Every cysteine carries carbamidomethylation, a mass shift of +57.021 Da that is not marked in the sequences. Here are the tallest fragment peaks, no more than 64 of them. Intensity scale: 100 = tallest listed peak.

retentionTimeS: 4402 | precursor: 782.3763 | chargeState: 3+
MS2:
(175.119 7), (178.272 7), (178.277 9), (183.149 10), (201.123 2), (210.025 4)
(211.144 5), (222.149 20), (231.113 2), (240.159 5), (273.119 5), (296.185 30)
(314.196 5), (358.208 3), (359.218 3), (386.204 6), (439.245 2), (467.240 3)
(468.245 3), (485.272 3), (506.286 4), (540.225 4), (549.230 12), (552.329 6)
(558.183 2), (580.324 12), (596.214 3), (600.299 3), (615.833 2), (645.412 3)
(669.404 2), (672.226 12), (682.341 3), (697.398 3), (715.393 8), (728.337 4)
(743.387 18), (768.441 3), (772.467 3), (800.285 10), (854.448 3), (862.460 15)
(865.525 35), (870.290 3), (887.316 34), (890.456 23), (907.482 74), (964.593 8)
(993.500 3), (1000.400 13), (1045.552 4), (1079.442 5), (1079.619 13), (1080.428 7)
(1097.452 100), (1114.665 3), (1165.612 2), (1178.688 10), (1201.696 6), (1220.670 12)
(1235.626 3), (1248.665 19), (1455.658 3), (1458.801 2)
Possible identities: none found

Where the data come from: Sample from Saccharomyces cerevisiae. Conditions of this sample: run type: fraction series; material: purified MCM2-7 double hexamer-Sld3/Sld7 protein complex; treatment: BS3 crosslinking; dose: 5 mM BS3; extract: tryptic peptides, size exclusion enriched crosslinked peptides; fraction: SEC fraction 10. The sample was digested using trypsin. The instrument used was Orbitrap Fusion Lumos.